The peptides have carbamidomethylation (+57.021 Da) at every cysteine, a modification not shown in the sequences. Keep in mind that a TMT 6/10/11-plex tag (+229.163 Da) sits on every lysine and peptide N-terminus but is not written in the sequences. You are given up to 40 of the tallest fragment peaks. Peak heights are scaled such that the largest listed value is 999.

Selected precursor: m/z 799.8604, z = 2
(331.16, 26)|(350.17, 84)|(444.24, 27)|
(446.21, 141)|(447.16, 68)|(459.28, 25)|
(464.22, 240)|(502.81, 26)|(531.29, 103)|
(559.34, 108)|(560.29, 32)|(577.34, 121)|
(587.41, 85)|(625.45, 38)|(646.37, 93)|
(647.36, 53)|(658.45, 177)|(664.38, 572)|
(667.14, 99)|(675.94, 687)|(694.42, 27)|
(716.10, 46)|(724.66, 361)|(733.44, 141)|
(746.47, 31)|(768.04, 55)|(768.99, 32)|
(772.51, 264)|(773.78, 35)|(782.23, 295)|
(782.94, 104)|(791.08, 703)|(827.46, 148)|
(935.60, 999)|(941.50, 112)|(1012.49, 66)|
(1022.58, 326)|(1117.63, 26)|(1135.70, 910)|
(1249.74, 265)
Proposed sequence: NDQANYSLNTDD
Chance of being right: 99%
Formula: C62[13C]4H100N17[15N]O28
Precursor error: +0.2 ppm
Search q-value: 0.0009
Source protein: Adenosine deaminase (ADA, P00813)
Position in protein: 285-296
Cleavage: one end was not made by the enzyme
Stretches of unproven order: N1-D2, T10-D12
Fragment annotation: 350.17 y3, 446.21 y4-H2O, 459.28 b2, 464.22 y4, 559.34 a3 or y5-H2O, 577.34 y5, 587.41 b3, 646.37 y6-H2O, 658.45 b4, 664.38 y6, 772.51 b5, 791.08 precursor-H2O(2+), 827.46 y7, 935.60 b6, 941.50 y8, 1012.49 y9, 1022.58 b7, 1117.63 b8-H2O, 1135.70 b8, 1249.74 b9

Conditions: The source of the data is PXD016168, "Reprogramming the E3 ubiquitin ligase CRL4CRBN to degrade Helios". The sample was sourced from Homo sapiens. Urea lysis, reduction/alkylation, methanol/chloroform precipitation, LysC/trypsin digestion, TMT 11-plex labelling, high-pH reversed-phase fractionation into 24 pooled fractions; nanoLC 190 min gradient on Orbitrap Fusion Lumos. Experimental condition: run type: fraction series; strain: Jurkat; material: cells; health: T-cell acute lymphoblastic leukemia cell line; time: 4 hours; tmt channels: vehicle (DMSO) x3, ALV1 1 µM, ALV2 1 µM; fraction: 21. Protease used: trypsin. Fragment spectra were generated by CID and measured on Orbitrap Fusion Lumos. Fragment tolerance: 0.5 m/z.